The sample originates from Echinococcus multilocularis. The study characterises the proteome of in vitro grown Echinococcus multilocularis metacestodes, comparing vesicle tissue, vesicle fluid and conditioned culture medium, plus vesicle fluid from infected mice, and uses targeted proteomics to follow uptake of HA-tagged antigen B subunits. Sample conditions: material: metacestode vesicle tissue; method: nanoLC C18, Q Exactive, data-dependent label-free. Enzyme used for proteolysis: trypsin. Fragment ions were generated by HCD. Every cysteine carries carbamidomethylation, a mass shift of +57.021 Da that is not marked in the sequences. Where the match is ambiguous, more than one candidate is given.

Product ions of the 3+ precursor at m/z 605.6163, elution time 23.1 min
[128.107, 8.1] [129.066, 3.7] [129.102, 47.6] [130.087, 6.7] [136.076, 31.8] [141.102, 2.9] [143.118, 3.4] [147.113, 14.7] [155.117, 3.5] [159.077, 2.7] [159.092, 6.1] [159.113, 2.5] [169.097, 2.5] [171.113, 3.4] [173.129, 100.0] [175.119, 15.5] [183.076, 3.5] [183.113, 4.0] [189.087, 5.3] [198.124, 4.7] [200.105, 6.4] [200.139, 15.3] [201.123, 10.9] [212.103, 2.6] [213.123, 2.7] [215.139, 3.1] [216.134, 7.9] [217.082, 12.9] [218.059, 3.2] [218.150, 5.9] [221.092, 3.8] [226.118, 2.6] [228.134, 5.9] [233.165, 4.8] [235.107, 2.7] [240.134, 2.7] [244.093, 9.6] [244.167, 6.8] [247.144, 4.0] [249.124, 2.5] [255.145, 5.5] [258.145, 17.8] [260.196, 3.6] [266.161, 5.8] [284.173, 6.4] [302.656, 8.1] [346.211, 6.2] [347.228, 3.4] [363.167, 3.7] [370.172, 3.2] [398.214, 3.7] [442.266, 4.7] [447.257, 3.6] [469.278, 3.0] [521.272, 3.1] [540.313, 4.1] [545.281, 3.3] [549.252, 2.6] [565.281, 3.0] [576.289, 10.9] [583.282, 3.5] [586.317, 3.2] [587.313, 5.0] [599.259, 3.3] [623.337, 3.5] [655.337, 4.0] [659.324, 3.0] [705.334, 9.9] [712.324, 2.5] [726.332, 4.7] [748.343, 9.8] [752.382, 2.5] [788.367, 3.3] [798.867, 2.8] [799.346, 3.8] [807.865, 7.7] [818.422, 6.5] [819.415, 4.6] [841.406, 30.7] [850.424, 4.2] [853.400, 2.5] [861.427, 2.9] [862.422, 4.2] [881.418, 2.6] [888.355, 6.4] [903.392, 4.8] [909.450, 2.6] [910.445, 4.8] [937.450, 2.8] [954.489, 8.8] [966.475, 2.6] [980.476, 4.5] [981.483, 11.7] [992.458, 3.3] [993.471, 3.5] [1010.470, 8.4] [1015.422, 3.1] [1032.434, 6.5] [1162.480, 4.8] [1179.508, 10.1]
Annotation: {"y1": 147.113, "y2": 284.173, "y3": 398.214, "y4": 545.281, "y5": 659.324, "y6": 788.367, "y7": 903.392, "y8": 1032.434, "y9": 1179.508, "y12^2": 726.332, "y13^2": 807.865, "b2": 201.123, "y1-H2O": 129.102, "y1-NH3": 130.087, "y2-H2O": 266.161, "y8-NH3": 1015.422, "y9-NH3": 1162.480, "y13-H2O^2": 798.867, "y13-NH3^2": 799.346, "b2-H2O": 183.113, "a2": 173.129, "immonium Y": 136.076}
Leading candidate: SIYGSKFEDENFNHK (confident, 99%)
PTMs: none
Molecular formula: C81H115N21O27
Precursor mass error: -0.0 ppm
Matched intensity: 41%
Precursor neutral mass: 1813.827 Da
Stretches of unproven order: S1-I2, G4-K6
Likely interfering peptide: SGLIGEDAGPAPK (2+), giving y2 244.167, b3 258.145, y5 469.278, y6 540.313, y7 655.337, y9 841.406, y10 954.489